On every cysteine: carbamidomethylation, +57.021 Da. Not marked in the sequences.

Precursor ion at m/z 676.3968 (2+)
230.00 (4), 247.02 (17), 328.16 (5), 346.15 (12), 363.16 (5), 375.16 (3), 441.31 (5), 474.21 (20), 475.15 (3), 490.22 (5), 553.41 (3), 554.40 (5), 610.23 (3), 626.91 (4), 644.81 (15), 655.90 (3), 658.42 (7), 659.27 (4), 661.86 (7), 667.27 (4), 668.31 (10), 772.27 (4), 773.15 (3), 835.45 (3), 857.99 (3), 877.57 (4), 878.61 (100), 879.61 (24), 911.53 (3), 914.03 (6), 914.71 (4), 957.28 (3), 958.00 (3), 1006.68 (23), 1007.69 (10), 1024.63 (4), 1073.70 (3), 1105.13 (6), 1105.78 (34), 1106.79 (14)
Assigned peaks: y3 +IFR(+6.02) = 441.31 | y4 +L = 554.40 | y5 +N = 668.31 | y7 +PI = 878.61 | y8 +Q = 1006.68 | y9 +V = 1105.78 | y10 2+ +M(+15.99) = 626.91 | b2 +VM(+15.99) = 247.02 | b3 +V = 346.15 | b4 +Q = 474.21 | b8 = 911.53 | b9 +I = 1024.63 | b4 13C = 475.15 | y7 13C = 879.61 | y8 13C = 1007.69 | y9 13C = 1106.79
Peptide candidates:
- VM(+15.99)VQPINLIFR(+6.02), probability 0.99
Mods: oxidation on M2 and a heavy SILAC label on R11; Molecular formula: C56[13C]6H104N16O15S; Monoisotopic mass: 1350.7789 Da; Mass error: +0.1 ppm; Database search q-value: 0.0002; Organism: Homo sapiens; Observed mass: 1350.779 Da; Order not fixed by the main ion series: P5-I6, F10-R11

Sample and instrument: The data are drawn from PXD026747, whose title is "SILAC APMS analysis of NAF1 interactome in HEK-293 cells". Material from Homo sapiens was analysed. Recorded for this sample: strain: Flp-In T-REx 293; material: cells; time: 3 h induction. Proteins were digested with trypsin. Which instrument? LTQ Orbitrap Elite. Fragments were measured at unit resolution, so match them within 0.5 m/z.